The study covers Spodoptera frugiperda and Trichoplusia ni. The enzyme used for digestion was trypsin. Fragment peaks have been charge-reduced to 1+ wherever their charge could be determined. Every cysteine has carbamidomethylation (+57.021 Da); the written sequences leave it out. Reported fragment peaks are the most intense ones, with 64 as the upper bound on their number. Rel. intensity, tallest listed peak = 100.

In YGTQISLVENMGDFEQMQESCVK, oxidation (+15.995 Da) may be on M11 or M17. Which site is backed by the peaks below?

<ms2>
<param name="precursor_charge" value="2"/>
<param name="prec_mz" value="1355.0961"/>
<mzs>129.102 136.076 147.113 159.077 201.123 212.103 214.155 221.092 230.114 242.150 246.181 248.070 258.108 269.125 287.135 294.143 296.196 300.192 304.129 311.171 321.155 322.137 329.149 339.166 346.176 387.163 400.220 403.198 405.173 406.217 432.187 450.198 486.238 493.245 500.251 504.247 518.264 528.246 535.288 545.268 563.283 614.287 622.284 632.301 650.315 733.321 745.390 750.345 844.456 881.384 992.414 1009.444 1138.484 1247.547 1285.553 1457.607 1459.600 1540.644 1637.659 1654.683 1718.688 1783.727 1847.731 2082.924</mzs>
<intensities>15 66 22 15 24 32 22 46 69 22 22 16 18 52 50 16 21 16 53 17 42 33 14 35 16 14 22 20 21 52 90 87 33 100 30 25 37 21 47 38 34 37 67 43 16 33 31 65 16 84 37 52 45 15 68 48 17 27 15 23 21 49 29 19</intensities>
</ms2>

The site turns out to be M11: YGTQISLVENM[Oxidation]GDFEQMQESCVK. With the modification on M11 there is a fit to y7 at 881.384, y8 at 1009.444 and y10 at 1285.553; with it on M17 there is not.

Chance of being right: 0.99
Annotated peaks: y4 = 493.245; b4-H2O = 432.187; b4 = 450.198; y7 = 881.384; int TQ = 230.114; y10 = 1285.553; y5 = 622.284; Y immonium = 136.076; y6 = 750.345; b3-H2O = 304.129; y8 = 1009.444; y3 = 406.217; int GTQ-H2O = 269.125; int GTQ = 287.135; y15-CH4SO = 1783.727; y12 = 1457.607; a5 = 535.288; b2 = 221.092; y9 = 1138.484; b6-H2O = 632.301; b5-H2O = 545.268; y8-NH3 = 992.414; b5 = 563.283; y6-NH3 = 733.321; b3 = 322.137; int TQ-H2O = 212.103; b7-H2O = 745.390; y15 = 1847.731; y13-CH4SO = 1540.644; int IS = 201.123; y14-CH4SO = 1654.683; int GTQI = 400.220; int QI = 242.150; y1 = 147.113; int QI-CO = 214.155; y2 = 246.181; int FEQ = 405.173; y14 = 1718.688; int EQ = 258.108; b6 = 650.315; int SC = 248.070; b8-H2O = 844.456; a3 = 294.143; int SLV = 300.192; y1-H2O = 129.102; int GT = 159.077; int FEQ-H2O = 387.163